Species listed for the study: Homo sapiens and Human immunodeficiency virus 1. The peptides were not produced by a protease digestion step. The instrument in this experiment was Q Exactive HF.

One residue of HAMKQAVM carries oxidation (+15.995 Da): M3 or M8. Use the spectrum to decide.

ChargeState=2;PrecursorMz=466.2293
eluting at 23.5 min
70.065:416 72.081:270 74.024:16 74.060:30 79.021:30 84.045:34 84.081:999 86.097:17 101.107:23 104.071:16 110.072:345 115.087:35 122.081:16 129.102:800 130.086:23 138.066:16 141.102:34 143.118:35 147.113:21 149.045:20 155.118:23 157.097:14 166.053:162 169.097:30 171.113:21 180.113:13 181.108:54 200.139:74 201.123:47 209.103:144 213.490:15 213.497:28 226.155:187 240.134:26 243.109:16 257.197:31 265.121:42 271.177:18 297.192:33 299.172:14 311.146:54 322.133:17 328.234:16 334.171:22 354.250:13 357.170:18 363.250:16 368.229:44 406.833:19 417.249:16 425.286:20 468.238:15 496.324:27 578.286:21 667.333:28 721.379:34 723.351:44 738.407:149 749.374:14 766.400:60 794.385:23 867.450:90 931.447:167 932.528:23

It sits on M8: HAMKQAVM(+15.99). It is M8, and not M3, that fits y1 at 166.053, y2 at 265.121 and b7 at 766.400.

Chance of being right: 0.99
Fragment annotation: 84.081 imm(K-NH3) | 110.072 imm(H) | 72.081 imm(V) | 931.447 precursor | 166.053 y1 | 738.407 a7 | 209.103 b2 | 766.400 b7 | 181.108 a2 | 201.123 y2-CH4SO | 723.351 y6 | 265.121 y2 | 84.045 imm(Q-NH3) | 667.333 b6 | 101.107 imm(K) | 794.385 y7 | 334.171 b6++ | 578.286 b5-H2O | 322.133 b3-H2O | 468.238 b4 | 299.172 internal QAV | 749.374 b7-NH3